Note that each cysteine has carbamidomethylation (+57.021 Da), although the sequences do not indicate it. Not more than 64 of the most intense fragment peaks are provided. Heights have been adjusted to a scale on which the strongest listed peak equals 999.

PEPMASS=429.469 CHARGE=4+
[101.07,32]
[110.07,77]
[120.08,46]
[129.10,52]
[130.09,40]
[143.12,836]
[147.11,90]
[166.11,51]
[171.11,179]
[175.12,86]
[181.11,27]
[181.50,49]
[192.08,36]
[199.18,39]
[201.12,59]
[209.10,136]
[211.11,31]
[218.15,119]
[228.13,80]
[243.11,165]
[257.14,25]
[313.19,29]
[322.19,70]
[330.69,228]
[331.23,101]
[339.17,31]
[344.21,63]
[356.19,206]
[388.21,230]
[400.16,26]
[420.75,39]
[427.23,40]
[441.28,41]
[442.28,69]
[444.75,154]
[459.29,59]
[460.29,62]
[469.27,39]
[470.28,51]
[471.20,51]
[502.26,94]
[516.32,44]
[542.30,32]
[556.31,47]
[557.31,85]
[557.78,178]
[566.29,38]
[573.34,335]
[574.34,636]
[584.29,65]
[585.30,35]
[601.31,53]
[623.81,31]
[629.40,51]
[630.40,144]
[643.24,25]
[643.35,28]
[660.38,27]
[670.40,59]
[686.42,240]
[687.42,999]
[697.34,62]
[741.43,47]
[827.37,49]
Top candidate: LAHFDQDIDTVERR (prob. 99%)
Modified residues: none
Chemical formula: C73H115N23O25
Share of listed intensity explained: 23%
Protein match: ATPase, AAA family protein (TGME49_234420, A0A125YNK2)
Location: 558-571
Species: Toxoplasma gondii
Order taken from the database: L1-H3, T10-E12
Peak annotations: 101.07 = imm. Q, 110.07 = imm. H, 120.08 = imm. F, 166.11 = y2++, 175.12 = y1, 322.19 = b3, 330.69 = y5++, 388.21 = y6++, 400.16 = int(HFD), 444.75 = y7++, 471.20 = int(AHFD), 502.26 = y8++, 542.30 = y4-NH3, 557.78 = y9-NH3++, 566.29 = y9++, 584.29 = b5, 623.81 = y10++, 643.35 = y5-NH3, 660.38 = y5, 697.34 = y11++, 827.37 = b7

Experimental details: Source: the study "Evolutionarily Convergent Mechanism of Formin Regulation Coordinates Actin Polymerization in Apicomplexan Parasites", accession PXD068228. The biological material was derived from Toxoplasma gondii ME49. Sample conditions: strain: ME49; extract: in-gel tryptic digest. Peptides were generated by digestion with trypsin. Instrument of acquisition: Orbitrap Eclipse.